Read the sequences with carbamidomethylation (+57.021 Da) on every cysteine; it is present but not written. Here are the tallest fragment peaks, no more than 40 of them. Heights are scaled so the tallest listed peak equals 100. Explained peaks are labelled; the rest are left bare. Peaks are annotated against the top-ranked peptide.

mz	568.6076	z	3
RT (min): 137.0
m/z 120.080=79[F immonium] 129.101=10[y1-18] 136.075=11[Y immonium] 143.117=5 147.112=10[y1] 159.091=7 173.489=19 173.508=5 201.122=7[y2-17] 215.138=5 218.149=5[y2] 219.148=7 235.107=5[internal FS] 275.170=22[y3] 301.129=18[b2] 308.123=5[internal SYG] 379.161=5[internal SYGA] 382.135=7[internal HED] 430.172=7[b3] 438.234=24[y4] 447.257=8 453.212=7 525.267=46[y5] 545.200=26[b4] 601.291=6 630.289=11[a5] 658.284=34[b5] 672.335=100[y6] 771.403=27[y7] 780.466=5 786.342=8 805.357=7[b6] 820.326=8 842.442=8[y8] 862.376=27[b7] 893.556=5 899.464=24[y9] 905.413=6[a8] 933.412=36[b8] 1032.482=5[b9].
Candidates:
- YHEDIFGAVFSYGAK (confident)
Modified residues: none
Explained intensity: 86%
Bond coverage: 13 of 14
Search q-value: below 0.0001
Source protein: Nitric oxide synthase, inducible (Nos2, P29477)
Location: 1117-1131
Observed mass: 1702.801 Da

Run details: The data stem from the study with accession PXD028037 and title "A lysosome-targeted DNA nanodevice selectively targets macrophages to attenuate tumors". The sample was obtained from Mus musculus. Proteins were digested with trypsin. MS/MS on Orbitrap Fusion Lumos, fragmentation by HCD.